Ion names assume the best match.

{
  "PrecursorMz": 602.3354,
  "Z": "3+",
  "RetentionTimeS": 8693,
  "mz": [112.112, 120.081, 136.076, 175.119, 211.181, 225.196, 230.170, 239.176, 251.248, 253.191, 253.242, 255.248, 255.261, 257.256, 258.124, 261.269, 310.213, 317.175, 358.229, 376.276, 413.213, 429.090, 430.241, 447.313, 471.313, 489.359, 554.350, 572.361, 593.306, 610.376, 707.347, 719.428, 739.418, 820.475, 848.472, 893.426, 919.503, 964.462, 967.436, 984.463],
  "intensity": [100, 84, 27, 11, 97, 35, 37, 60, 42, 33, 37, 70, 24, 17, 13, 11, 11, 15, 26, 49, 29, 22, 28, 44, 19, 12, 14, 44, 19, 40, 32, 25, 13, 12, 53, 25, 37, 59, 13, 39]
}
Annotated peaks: 376.276 [y1 +K(tmt)] | 447.313 [y2 +A] | 610.376 [y3 +Y] | 739.418 [y4 +E] | 358.229 [b1 +(tmt)-Q] | 471.313 [b2 +L] | 572.361 [b3 +T] | 719.428 [b4 +F] | 848.472 [b5 +E] | 919.503 [b6 +A] | 554.350 [b3-H2O] | 820.475 [a5] | 120.081 [immonium F] | 136.076 [immonium Y] | 230.170 [tag ion]
Putative peptide: (tmt)-QLTFEAFEYAK(tmt) (0.99)
Modifications: a TMT 6/10/11-plex tag on the N-terminus and a TMT 6/10/11-plex tag on K11
Explained intensity: 38%
Cleavages seen: 10 of 10
Source protein: Regulator of microtubule dynamics protein 1 (A0A3Q2DIT2)
Location: 139-149
Order taken from the database: none

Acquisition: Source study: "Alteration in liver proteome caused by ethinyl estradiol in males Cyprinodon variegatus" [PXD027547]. The material is from Cyprinodon variegatus. The digesting enzyme was trypsin. Analysis was carried out on LTQ Orbitrap Elite.